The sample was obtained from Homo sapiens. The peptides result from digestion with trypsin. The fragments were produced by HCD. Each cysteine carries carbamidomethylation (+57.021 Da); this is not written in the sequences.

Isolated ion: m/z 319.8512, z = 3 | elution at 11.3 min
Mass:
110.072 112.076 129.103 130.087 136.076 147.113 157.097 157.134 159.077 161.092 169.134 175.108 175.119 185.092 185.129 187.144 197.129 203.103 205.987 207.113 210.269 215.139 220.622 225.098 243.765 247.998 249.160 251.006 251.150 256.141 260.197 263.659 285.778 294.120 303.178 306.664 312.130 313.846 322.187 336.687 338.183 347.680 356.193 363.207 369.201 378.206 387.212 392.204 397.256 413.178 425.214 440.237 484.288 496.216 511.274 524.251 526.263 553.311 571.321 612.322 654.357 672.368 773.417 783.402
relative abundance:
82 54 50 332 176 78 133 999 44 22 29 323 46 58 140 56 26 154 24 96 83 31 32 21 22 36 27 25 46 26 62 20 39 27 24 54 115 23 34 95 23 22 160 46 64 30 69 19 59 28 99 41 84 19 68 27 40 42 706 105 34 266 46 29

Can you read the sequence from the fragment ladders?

In neutral form, the 3+ precursor at m/z 319.8512 has a mass of 956.532 Da.

We read the y series from the C-terminus, starting from water plus a proton (19.018):
y1 147.113: +128.095 = K
y2 260.197: +113.084 = L/I
y3 397.256: +137.059 = H
y4 484.288: +87.032 = S
y5 571.321: +87.033 = S
y6 672.368: +101.047 = T
y7 773.417: +101.049 = T
What is left from the last y ion to MH+: 184.12 = a gap that may be A + L/I (this step gives no order)

Putting the steps together: (184.12 Da)TTSSHLK. This is not a full sequence. Leu and Ile weigh the same, so both are written L.

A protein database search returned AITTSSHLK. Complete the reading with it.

184.12 = AI (calculated 184.121)
Calculated mass 956.529 Da; observed 956.532 Da.

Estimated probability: 99%
Marked peaks:
- Imm-H, 110.072
- y1-H2O+, 129.103
- y1-NH3+, 130.087
- y1+, 147.113
- a2+, 157.134
- internal TT-CO, 175.108
- internal TT-H2O, 185.092
- b2+, 185.129
- internal IT-CO, 187.144
- internal IT-H2O, 197.129
- internal TT, 203.103
- internal IT, 215.139
- internal SH, 225.098
- internal HL, 251.150
- y2+, 260.197
- internal SSH-H2O, 294.120
- internal SSH, 312.130
- p-H2O+++, 313.846
- y6++, 336.687
- internal SHL, 338.183
- y7-H2O++, 378.206
- y7++, 387.212
- y3+, 397.256
- internal TSSH, 413.178
- internal SSHL, 425.214
- y4+, 484.288
- y5-H2O+, 553.311
- y5+, 571.321
- y6-H2O+, 654.357
- y6+, 672.368
- y7+, 773.417